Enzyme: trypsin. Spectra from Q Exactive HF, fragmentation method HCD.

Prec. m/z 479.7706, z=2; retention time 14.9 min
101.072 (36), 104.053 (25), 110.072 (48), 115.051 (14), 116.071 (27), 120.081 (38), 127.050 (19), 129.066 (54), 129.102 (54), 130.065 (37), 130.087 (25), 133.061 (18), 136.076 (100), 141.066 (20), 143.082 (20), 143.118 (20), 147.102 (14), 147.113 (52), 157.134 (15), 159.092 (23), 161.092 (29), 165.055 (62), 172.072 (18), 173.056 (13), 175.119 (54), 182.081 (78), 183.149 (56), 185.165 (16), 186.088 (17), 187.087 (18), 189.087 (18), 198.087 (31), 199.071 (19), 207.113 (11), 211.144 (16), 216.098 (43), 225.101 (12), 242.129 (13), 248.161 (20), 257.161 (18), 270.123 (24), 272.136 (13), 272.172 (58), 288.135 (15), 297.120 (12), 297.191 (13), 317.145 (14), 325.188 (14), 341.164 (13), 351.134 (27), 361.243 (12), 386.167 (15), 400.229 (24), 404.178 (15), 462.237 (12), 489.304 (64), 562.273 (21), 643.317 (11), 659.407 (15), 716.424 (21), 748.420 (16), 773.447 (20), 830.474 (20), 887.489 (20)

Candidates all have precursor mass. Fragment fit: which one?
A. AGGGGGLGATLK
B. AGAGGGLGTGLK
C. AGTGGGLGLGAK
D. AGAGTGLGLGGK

Answer A: AGGGGGLGATLK. Matched b and y fragment ions: 10 for A, 4 for B, 4 for C and 4 for D.

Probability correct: 0.99
Fragment annotation: y1 +K 147.113, y3 +TL 361.243, y5 +GA 489.304, y7 +GL 659.407, y8 +G 716.424, y9 +G 773.447, y10 +G 830.474, y11 +G 887.489, b2 +AG 129.066, b3 +G 186.088, y1-H2O 129.102, y1-NH3 130.087, b4-H2O 225.101, a2 101.072, internal GGG 172.072